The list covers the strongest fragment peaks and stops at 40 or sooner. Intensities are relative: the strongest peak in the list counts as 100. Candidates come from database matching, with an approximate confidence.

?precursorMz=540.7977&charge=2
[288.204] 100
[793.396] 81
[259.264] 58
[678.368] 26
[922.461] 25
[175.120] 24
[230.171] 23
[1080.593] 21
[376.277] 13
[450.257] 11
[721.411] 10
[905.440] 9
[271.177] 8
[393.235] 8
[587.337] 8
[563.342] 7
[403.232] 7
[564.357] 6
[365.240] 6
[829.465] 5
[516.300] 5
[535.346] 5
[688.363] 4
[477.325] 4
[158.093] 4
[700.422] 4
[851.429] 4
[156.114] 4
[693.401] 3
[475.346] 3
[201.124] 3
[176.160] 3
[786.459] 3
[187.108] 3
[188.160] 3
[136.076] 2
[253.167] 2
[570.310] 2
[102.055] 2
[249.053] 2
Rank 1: (tmt)-YGIDDIR, very high, 99%
Modified residues: a TMT 6/10/11-plex tag on the N-terminus; Molecular formula: C45[13C]4H78N11[15N]O15; Monoisotopic mass: 1079.5814 Da; Mass error: -0.5 ppm; Explained intensity: 65%; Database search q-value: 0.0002; Protein match: Phenylalanine--tRNA ligase alpha subunit (pheS, P17921); Organism: Bacillus subtilis; Measured neutral mass: 1079.581 Da; Order not shown by the fragments: none
Marked peaks:
288.204 y2
793.396 b5
678.368 b4
175.120 y1
230.171 tag ion
1080.593 parent
450.257 b2
271.177 y2-NH3
393.235 b1
563.342 b3
403.232 y3
365.240 a1
535.346 a3
688.363 y6
158.093 y1-NH3
136.076 imm Y

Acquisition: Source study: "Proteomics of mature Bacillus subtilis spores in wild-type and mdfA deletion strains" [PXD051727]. Sample source (organism): Bacillus subtilis PY79. Conditions of this sample: strain: PY79; material: mature spores; extract: high pH reversed-phase peptide fraction; fraction: 1. Enzyme: trypsin. Instrument for these spectra: Orbitrap Fusion.